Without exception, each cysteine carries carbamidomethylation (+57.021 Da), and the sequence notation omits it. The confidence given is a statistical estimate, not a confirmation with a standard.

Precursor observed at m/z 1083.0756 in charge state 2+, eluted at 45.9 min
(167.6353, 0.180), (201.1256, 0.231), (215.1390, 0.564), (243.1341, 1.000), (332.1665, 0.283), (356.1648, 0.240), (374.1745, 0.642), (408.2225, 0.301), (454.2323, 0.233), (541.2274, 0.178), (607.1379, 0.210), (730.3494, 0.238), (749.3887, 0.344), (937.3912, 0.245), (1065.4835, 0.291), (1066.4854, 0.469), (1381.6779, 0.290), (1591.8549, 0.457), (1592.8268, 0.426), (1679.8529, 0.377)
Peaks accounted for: {"y3 +FNK": 408.2225, "y6 +NNI": 749.3887, "y13": 1591.8549, "b2 +EI": 243.1341, "b3 +M": 374.1745, "b3-H2O": 356.1648, "a2": 215.1390, "internal IS": 201.1256, "internal MIS": 332.1665, "internal PLNE": 454.2323}
Shortlist:
  EIMISPLNELYINNIFNK	90%
Modified residues: none
Formula: C99H157N23O29S
Theoretical neutral mass: 2164.1238 Da
Precursor error: +5.9 ppm
Share of listed intensity explained: 60%
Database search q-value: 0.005
Measured neutral mass: 2164.137 Da
Order not shown by the fragments: E1-I2, I4-S5, P6-I12, N13-I15, F16-K18

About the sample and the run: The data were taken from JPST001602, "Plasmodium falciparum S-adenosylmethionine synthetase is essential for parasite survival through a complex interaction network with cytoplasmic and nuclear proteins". Proteins were proteolysed with trypsin. The fragmentation method was HCD.